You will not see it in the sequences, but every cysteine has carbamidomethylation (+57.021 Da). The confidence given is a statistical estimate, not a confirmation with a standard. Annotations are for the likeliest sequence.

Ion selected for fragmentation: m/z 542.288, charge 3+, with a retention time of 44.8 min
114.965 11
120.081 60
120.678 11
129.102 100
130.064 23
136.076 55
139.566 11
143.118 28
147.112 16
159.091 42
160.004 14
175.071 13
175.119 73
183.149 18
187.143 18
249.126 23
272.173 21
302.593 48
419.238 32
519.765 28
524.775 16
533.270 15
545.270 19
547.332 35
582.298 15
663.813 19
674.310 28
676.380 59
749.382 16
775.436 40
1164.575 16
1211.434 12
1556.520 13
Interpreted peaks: 120.08 = imm. F | 136.08 = imm. Y | 159.09 = imm. W | 175.12 = y1+ | 272.17 = y2+ | 419.24 = y3+ | 524.78 = y8++ | 547.33 = y4+ | 582.30 = y9++ | 676.38 = y5+ | 775.44 = y6+
Sequence: KAVYDSWVEKFPR
Match confidence: high, 99%
Competing matches: n/a
Modifications: none; Formula: C77H113N19O20; Calculated mass: 1623.8409 Da; Share of listed intensity explained: 47%; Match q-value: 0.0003; Measured neutral mass: 1623.842 Da; Order not fixed by the main ion series: K1-Y4, S6-W7

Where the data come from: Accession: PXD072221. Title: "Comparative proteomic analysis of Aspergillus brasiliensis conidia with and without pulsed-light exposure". Organism: Aspergillus brasiliensis CBS 101740. Sample details: strain: CBS 101740; material: conidia; treatment: untreated control; dose: 0 J/cm2. Proteins were proteolysed with trypsin. The peptides were measured on Q Exactive HF.